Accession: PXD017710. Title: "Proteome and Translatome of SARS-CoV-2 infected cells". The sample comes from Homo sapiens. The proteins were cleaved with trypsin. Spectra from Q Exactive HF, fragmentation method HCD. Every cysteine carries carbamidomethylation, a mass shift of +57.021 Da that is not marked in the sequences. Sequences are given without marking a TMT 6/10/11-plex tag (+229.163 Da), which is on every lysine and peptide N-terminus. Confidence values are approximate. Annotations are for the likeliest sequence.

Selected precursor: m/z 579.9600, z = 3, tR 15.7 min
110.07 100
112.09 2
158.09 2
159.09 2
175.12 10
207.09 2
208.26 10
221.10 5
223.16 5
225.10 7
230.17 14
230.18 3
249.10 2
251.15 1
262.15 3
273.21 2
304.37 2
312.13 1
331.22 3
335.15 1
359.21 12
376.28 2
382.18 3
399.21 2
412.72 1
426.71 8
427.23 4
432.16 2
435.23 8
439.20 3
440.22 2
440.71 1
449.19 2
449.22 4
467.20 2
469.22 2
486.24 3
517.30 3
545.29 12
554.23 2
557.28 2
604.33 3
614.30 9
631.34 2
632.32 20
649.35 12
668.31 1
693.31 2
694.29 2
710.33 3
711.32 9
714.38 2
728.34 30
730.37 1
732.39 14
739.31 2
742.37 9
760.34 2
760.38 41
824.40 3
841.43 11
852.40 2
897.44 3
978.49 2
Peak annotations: 110.07 [imm(H)]; 112.09 [imm(R-NH3)]; 158.09 [y(1)-NH3]; 159.09 [imm(W)]; 175.12 [y(1)]; 207.09 [int SH-H2O]; 223.16 [int HI-CO]; 225.10 [int SH]; 230.17 [cleaved tag]; 251.15 [int HI]; 262.15 [y(2)]; 312.13 [int SHS]; 331.22 [a(1)]; 359.21 [b(1)]; 382.18 [y(3)-NH3]; 399.21 [y(3)]; 440.22 [b(5)-H2O^2]; 440.71 [b(5)-NH3^2]; 449.22 [b(5)^2]; 469.22 [y(4)-NH3]; 486.24 [y(4)]; 517.30 [a(2)]; 545.29 [b(2)]; 557.28 [y(5)]; 604.33 [a(3)]; 614.30 [y(6)]; 632.32 [b(3)]; 710.33 [y(7)-H2O]; 711.32 [y(7)-NH3]; 728.34 [y(7)]; 732.39 [a(4)]; 742.37 [b(4)-H2O]; 760.38 [b(4)]; 824.40 [y(8)-NH3]; 841.43 [y(8)]; 897.44 [b(5)]; 978.49 [y(9)]
What it could be:
#1 EWSQHINGASHSR | very strong, 99%
Modifications: only the fixed ones | Chemical formula: C71[13C]4H113N24[15N]O23 | Monoisotopic mass: 1736.8546 Da | Precursor error: +2.1 ppm | Explained intensity: 81% | Cleavages seen: 12 of 12 | From protein: Matrin-3 (MATR3, P43243) | Protein positions: 305-317